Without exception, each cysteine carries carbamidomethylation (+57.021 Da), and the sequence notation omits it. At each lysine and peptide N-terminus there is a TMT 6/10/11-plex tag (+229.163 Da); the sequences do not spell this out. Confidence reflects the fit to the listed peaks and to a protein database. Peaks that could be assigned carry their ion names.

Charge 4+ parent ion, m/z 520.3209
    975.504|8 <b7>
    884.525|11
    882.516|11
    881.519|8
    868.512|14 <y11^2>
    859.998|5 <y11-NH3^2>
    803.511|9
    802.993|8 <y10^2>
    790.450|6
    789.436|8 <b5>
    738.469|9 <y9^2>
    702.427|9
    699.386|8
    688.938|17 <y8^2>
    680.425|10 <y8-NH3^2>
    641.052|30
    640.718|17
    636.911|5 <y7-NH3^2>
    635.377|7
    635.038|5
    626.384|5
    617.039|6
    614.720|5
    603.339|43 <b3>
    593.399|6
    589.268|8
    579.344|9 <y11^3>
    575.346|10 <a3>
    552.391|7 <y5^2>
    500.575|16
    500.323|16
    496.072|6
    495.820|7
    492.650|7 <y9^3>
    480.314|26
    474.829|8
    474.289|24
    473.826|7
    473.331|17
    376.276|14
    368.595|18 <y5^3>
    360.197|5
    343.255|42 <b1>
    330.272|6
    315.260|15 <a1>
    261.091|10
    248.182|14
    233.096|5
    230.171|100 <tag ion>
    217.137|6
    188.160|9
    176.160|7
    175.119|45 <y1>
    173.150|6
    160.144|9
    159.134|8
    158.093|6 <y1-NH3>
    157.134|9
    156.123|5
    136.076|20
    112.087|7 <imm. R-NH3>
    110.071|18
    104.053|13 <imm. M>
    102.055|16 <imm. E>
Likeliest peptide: LMEVSADKTKIR (0.99)
Molecular formula: C83[13C]12H167N20[15N]3O25S
Precursor mass error: +0.3 ppm

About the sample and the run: Sample from Mus musculus. Digest: trypsin. Data were collected with HCD fragmentation on LTQ Orbitrap Elite.